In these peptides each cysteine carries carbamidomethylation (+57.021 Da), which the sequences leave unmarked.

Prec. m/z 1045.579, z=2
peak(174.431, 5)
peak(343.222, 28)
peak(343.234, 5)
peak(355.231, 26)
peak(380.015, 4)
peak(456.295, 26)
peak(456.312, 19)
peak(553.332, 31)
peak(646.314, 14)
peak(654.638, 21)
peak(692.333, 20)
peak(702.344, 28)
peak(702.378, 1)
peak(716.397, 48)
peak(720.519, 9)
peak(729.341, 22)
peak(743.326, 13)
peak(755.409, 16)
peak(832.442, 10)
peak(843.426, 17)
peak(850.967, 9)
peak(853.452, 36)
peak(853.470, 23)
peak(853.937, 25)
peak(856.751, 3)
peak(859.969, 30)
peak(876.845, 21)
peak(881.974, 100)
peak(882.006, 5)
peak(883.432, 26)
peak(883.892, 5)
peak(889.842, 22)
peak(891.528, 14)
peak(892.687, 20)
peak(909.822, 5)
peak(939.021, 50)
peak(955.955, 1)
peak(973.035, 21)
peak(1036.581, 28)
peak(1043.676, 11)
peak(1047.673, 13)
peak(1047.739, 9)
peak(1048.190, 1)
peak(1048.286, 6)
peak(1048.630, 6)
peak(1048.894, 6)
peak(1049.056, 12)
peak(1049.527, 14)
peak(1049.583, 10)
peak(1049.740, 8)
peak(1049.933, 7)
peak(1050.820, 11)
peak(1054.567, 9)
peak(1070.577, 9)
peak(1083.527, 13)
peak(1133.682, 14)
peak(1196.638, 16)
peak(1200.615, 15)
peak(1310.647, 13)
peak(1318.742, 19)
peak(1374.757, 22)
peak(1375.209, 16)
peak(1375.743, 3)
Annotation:
y3 343.23
y4 456.31
y8 891.53
y10 1133.68
y13 1374.76
y16++ 853.47
y17++ 881.97
b6 553.33
b7 716.40
b11 1070.58
b8-H2O 755.41
parent-H2O++ 1036.58
Proposed peptide: TLLGPAYGSPIEHAQVLPVK
Reliability: 90%
Molecular formula: C97H156N24O27 | Matched intensity: 31% | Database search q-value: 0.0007 | Protein: Cilia- and flagella-associated protein 251 (Cfap251, E9Q743)

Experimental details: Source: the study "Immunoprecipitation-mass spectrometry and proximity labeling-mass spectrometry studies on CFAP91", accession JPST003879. Origin (species): Mus musculus. Sample details: method: nanoLC-MS/MS, timsTOF Pro. Digestion protease: trypsin.